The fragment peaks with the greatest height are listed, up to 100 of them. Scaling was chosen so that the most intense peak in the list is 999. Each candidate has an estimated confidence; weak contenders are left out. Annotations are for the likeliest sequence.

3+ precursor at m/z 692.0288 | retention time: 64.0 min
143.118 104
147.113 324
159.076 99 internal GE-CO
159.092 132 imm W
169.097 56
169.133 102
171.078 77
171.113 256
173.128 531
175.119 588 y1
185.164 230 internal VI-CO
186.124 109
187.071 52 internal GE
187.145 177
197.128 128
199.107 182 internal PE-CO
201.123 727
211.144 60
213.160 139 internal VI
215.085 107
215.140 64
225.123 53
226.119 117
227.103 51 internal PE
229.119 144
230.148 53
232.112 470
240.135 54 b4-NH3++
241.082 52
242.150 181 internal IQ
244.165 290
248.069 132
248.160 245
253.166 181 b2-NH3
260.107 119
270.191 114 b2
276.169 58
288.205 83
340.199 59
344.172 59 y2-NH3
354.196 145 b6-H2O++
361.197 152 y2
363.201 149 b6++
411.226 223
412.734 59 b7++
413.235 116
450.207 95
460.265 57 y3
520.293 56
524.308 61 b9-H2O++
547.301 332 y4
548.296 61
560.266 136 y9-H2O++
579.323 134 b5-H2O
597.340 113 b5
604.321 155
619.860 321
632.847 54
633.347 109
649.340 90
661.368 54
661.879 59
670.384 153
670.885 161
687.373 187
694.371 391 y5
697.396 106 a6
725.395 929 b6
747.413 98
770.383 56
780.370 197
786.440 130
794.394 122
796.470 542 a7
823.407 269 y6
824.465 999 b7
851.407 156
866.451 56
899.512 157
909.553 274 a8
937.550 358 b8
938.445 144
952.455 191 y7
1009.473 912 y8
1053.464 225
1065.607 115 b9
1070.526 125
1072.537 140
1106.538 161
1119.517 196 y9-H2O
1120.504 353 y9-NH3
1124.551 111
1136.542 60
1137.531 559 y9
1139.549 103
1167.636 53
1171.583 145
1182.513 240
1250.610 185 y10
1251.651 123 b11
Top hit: IRPETQVIQGEEFSVWR (0.99)
Molecular formula: C93H144N26O28 | Share of listed intensity explained: 52% | Backbone bonds with an ion: 13 of 16 | Species: Dreissena polymorpha | Precursor neutral mass: 2073.065 Da | Residues the ladder does not order: I1-R2, P3-T5

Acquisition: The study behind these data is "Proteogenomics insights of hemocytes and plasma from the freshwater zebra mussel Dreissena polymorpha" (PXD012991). Material from Dreissena polymorpha was analysed. Protease for the digest: trypsin. Acquired on Q Exactive.